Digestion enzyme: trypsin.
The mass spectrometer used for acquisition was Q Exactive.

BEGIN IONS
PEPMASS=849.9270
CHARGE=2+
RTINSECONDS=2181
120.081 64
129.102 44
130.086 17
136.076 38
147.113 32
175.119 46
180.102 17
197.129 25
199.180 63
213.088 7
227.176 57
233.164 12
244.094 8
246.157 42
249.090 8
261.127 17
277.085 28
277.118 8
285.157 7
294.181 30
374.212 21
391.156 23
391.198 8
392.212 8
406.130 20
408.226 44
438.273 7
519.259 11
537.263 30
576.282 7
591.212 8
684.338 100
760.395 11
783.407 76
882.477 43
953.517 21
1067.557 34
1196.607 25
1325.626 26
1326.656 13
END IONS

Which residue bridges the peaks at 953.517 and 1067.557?
The spacing comes out at 114.040. That corresponds to asparagine (N), residue mass 114.043.

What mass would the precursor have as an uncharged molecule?
The neutral mass is 1697.839 Da, from (m/z − 1.00728) × 2.

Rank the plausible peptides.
{"LLM[Oxidation]EENAVVFENFK": 0.99}

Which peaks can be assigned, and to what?
120.081 F immonium | 129.102 y1-H2O | 130.086 y1-NH3 | 147.113 y1 | 199.180 a2 | 227.176 b2 | 244.094 internal EN | 249.090 internal M[Oxidation]E-CO | 261.127 internal LM[Oxidation] | 277.085 internal M[Oxidation]E | 277.118 internal FE | 285.157 internal NAV | 294.181 y2 | 374.212 b3 | 391.198 y3-NH3 | 406.130 internal M[Oxidation]EE | 408.226 y3 | 519.259 y4-H2O | 537.263 y4 | 684.338 y5 | 783.407 y6 | 882.477 y7 | 953.517 y8 | 1067.557 y9 | 1196.607 y10 | 1325.626 y11

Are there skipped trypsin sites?
The peptide contains none.

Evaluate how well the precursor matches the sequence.
The theoretical m/z is 849.9240, which gives an error of +3.5 ppm.

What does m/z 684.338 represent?
m/z 684.338 is labelled y5, which refers to the last 5 residues (FENFK), charge 1+.